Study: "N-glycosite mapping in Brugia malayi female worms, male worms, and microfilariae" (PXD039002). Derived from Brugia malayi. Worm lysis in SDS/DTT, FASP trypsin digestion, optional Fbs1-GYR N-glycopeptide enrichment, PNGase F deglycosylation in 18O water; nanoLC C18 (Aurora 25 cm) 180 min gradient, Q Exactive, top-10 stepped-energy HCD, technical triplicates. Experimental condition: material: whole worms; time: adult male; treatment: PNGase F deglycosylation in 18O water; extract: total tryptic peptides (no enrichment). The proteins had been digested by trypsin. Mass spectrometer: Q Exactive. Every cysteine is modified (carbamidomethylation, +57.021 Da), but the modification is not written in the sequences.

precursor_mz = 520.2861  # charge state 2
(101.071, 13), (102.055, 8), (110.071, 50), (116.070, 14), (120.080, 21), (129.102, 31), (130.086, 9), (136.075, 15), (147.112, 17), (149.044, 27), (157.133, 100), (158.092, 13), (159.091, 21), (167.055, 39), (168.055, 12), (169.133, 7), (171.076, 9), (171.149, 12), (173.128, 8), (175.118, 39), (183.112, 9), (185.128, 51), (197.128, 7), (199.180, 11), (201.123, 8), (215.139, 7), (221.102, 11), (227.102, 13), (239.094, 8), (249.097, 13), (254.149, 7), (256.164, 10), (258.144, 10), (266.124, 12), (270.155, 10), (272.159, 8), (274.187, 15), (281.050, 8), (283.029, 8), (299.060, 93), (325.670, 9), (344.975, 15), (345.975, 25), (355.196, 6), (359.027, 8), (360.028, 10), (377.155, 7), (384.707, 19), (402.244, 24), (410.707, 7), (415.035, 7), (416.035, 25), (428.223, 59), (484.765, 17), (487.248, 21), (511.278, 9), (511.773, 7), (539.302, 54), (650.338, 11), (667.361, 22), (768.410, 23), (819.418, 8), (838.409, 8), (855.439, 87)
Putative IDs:
1. ALSTQHQVR: 99%
Precursor error: +0.6 ppm | Intensity explained: 55% | Bond coverage: 8 of 8 | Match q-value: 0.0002 | Protein: Endoplasmic reticulum chaperone BIP (Bm13661, A0A0H5S5G0) | Position in protein: 312-320 | Measured neutral mass: 1038.558 Da
Matched peaks:
* 101.071 = immonium Q
* 110.071 = immonium H
* 157.133 = a2
* 158.092 = y1-NH3
* 173.128 = LS-CO internal
* 175.118 = y1
* 183.112 = LS-H2O internal
* 185.128 = b2
* 201.123 = LS internal
* 254.149 = b3-H2O
* 266.124 = QH internal
* 270.155 = y4(2+)
* 272.159 = b3
* 274.187 = y2
* 325.670 = y5-NH3(2+)
* 355.196 = b4-H2O
* 384.707 = y6(2+)
* 402.244 = y3
* 428.223 = y7(2+)
* 484.765 = y8(2+)
* 511.278 = precursor-H2O(2+)
* 511.773 = precursor-NH3(2+)
* 539.302 = y4
* 650.338 = y5-NH3
* 667.361 = y5
* 768.410 = y6
* 838.409 = y7-NH3
* 855.439 = y7